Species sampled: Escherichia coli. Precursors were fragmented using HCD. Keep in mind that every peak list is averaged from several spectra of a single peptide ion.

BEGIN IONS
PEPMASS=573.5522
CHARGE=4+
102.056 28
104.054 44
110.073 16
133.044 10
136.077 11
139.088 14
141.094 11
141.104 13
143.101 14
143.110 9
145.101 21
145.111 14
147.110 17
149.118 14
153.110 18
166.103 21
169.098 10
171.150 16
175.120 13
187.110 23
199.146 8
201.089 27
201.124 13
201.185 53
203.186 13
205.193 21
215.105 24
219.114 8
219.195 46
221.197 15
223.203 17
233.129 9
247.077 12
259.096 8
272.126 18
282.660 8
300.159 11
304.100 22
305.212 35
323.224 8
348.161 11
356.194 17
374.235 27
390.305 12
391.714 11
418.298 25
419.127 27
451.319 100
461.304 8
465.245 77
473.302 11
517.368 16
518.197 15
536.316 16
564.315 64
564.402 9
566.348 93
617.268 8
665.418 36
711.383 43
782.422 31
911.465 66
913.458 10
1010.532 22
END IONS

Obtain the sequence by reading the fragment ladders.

The precursor ion (m/z 573.5522, charge 4+) has a neutral mass of 2290.180 Da.

y series read C-terminus first; origin at water plus a proton (19.018):
y1 451.319: +432.301 = K(+304.21)
y2 566.348: +115.029 = D
y3 665.418: +99.070 = V
Beyond the last y ion, up to the whole peptide (MH+): 1625.77 = a gap, left open

b series, read from the N-terminus, starting from a proton (1.007):
b? 465.245: +464.238 = a gap that could be C + G, after taking off the terminal +304.21
b? 564.315: +99.070 = V
b? 711.383: +147.068 = F
b? 782.422: +71.039 = A
b? 911.465: +129.043 = E
b? 1010.532: +99.067 = V

Given the precursor mass, the b ion at 1010.532 and the y ion at 665.418 break bonds that are 616.24 apart: a gap, left open

That gives (464.238 Da)VFAEV(616.24 Da)VDK[iTRAQ8plex]; these steps do not settle the rest.

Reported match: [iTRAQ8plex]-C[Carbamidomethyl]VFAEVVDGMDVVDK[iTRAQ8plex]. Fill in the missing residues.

- [iTRAQ8plex]-C[Carbamidomethyl]: calculated 464.236, observed 464.238
- VDGMDV: calculated 616.253, observed 616.24
Total: 2290.180 Da calculated, 2290.180 Da from the precursor.

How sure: firm, 99%
Labelled peaks: {"102.056": "imm. E", "104.054": "imm. M", "133.044": "imm. C(cam)", "171.150": "VV-CO internal", "187.110": "VD-CO internal", "199.146": "VV internal", "201.089": "AE internal", "215.105": "VD internal", "219.114": "FA internal", "247.077": "MD internal", "272.126": "VDG internal", "300.159": "AEV internal", "304.100": "DGM internal", "305.212": "cleaved tag", "348.161": "FAE internal", "374.235": "y4-NH3²⁺", "419.127": "DGMD internal", "451.319": "y1", "465.245": "b1", "536.316": "a2", "564.315": "b2", "566.348": "y2", "665.418": "y3", "711.383": "b3", "782.422": "b4", "911.465": "b5", "1010.532": "b6"}